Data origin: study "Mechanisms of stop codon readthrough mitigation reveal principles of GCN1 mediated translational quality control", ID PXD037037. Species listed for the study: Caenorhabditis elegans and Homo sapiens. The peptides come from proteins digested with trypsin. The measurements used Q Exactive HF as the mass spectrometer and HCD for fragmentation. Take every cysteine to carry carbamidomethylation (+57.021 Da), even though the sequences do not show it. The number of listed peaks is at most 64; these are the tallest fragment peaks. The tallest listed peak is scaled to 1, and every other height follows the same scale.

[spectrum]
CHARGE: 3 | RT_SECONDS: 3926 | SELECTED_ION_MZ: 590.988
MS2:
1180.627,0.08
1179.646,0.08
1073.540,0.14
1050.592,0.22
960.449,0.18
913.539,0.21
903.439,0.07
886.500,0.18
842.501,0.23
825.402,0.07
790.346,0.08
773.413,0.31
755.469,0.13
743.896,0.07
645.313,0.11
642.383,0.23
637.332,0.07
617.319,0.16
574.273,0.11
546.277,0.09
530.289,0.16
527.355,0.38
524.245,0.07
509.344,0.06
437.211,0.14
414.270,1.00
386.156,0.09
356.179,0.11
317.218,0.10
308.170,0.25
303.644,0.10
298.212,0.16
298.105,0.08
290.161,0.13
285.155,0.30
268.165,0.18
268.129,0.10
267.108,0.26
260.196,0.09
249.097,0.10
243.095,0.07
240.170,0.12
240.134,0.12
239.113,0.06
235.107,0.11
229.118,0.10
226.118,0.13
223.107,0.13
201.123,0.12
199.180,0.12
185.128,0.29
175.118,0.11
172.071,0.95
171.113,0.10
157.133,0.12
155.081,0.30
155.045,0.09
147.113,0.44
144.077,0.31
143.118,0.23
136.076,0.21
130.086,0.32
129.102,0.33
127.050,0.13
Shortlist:
1. NGIGIHEHASIDLPGIK, probability 0.99
Mods: none; Molecular formula: C78H127N23O24; Bond coverage: 13 of 16; Source protein: DNA damage-binding protein 1 (DDB1, Q16531); Location: 392-408; Protein's organism: Homo sapiens; Precursor neutral mass: 1769.942 Da; Residues the ladder does not order: N1-G2, G4-H6
Marked peaks: y4 at 414.270; b2 at 172.071; y1 at 147.113; y5 at 527.355; y1-H2O at 129.102; y1-NH3 at 130.086; a2 at 144.077; b3 at 285.155; int. PG at 155.081; int. HE at 267.108; int. GIH at 308.170; int. GI-CO at 143.118; y8 at 842.501; y6 at 642.383; y10 at 1050.592; y9 at 913.539; int. LPG at 268.165; int. GIHE at 437.211; y7 at 755.469; int. SI at 201.123; int. HE-H2O at 249.097; y3 at 317.218; int. GI at 171.113; b3-NH3 at 268.129; int. ID at 229.118; b2-NH3 at 155.045; y2 at 260.196; y11 at 1179.646; y14 2+ at 743.896; int. HE-CO at 239.113